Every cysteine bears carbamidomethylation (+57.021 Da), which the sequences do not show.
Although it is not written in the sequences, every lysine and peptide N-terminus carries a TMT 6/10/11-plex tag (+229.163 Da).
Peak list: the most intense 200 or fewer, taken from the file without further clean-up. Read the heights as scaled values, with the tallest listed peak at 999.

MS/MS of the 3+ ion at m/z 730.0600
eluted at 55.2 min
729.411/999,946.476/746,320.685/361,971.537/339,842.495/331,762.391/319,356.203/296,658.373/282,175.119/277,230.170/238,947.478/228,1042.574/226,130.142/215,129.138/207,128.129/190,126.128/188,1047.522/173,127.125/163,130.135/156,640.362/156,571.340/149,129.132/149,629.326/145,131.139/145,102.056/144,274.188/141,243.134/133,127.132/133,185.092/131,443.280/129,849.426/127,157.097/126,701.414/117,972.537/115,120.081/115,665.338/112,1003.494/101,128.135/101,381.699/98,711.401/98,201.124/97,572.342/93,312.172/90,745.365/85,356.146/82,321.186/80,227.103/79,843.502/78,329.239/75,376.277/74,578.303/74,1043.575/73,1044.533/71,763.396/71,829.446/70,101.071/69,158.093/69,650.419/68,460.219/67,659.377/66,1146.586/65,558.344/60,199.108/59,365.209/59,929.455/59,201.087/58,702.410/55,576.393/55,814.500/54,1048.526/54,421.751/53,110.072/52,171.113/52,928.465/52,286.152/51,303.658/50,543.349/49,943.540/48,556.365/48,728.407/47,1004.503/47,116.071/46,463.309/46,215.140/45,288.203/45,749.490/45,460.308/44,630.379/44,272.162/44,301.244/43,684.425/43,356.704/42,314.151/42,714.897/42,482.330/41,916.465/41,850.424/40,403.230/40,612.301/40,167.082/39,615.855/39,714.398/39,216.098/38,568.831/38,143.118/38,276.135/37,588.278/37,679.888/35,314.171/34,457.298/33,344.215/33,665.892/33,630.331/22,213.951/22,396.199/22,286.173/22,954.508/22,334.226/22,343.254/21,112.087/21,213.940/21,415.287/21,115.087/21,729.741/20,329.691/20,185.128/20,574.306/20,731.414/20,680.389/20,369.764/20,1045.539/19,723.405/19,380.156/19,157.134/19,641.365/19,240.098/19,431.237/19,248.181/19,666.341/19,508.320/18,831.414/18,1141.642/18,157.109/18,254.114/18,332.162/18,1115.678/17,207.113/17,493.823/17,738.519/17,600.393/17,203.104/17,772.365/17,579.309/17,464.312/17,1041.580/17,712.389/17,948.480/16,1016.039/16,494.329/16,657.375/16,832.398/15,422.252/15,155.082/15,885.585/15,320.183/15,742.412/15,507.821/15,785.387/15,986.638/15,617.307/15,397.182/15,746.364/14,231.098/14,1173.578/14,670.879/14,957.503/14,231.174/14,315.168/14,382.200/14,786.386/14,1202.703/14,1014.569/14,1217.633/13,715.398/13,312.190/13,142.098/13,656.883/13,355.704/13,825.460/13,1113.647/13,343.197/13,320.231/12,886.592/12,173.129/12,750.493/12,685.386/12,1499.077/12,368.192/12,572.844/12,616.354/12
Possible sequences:
1. VNQSALEAVTPSPSFQQR: almost certain
Modified residues: only the fixed ones; Chemical formula: C92[13C]4H155N26[15N]O31; Precursor mass error: +4.3 ppm; Observed mass: 2187.158 Da
Peaks accounted for: 101.071 (immonium Q) | 102.056 (immonium E) | 112.087 (immonium R-NH3) | 120.081 (immonium F) | 126.128 (reporter ion) | 127.125 (reporter ion) | 127.132 (reporter ion) | 128.129 (reporter ion) | 128.135 (reporter ion) | 129.132 (reporter ion) | 129.138 (reporter ion) | 130.135 (reporter ion) | 130.142 (reporter ion) | 131.139 (reporter ion) | 143.118 (AV-CO internal) | 157.097 (PS-CO internal) | 157.109 (y1-H2O) | 157.134 (AL-CO internal) | 158.093 (y1-NH3) | 167.082 (PS-H2O internal) | 171.113 (AV internal) | 173.129 (VT-CO internal) | 175.119 (y1) | 185.092 (PS internal) | 185.128 (AL internal) | 199.108 (TP internal) | 201.087 (EA internal) | 201.124 (VT internal) | 215.140 (LE-CO internal) | 216.098 (QS internal) | 230.170 (intact tag) | 231.174 (intact tag M+1) | 243.134 (LE internal) | 272.162 (SAL internal) | 276.135 (FQ internal) | 286.152 (y2-NH3) | 301.244 (a1) | 314.151 (PSF-H2O internal) | 314.171 (ALE internal) | 329.239 (b1) | 332.162 (PSF internal) | 381.699 (y6²⁺) | 382.200 (y6²⁺ M+1) | 415.287 (a2) | 431.237 (y3) | 443.280 (b2) | 460.219 (PSFQ internal) | 543.349 (a3) | 571.340 (b3) | 572.342 (b3 M+1) | 578.303 (y4) | 579.309 (y4 M+1) | 588.278 (PSFQQ internal) | 630.379 (a4) | 640.362 (b4-H2O) | 641.365 (b4-H2O M+1) | 658.373 (b4) | 659.377 (b4 M+1) | 665.338 (y5) | 666.341 (y5 M+1) | 711.401 (b5-H2O) | 712.389 (b5-NH3) | 745.365 (y6-NH3) | 746.364 (y6-NH3 M+1) | 762.391 (y6) | 763.396 (y6 M+1) | 814.500 (a6) | 825.460 (b6-NH3) | 831.414 (y7-H2O) | 832.398 (y7-NH3) | 842.495 (b6) | 843.502 (b6 M+1) | 849.426 (y7) | 850.424 (y7 M+1) | 928.465 (y8-H2O) | 929.455 (y8-NH3) | 943.540 (a7) | 946.476 (y8) | 947.478 (y8 M+1) | 948.480 (y8 M+2) | 954.508 (b7-NH3) | 971.537 (b7) | 972.537 (b7 M+1) | 1042.574 (b8) | 1043.575 (b8 M+1) | 1047.522 (y9) | 1048.526 (y9 M+1) | 1113.647 (a9) | 1141.642 (b9) | 1146.586 (y10) | 1217.633 (y11)

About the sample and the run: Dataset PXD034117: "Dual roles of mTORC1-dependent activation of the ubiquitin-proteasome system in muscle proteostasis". Sample species: Mus musculus. Experimental condition: material: skeletal muscle. Protein cleavage by trypsin. The instrument was Q Exactive HF.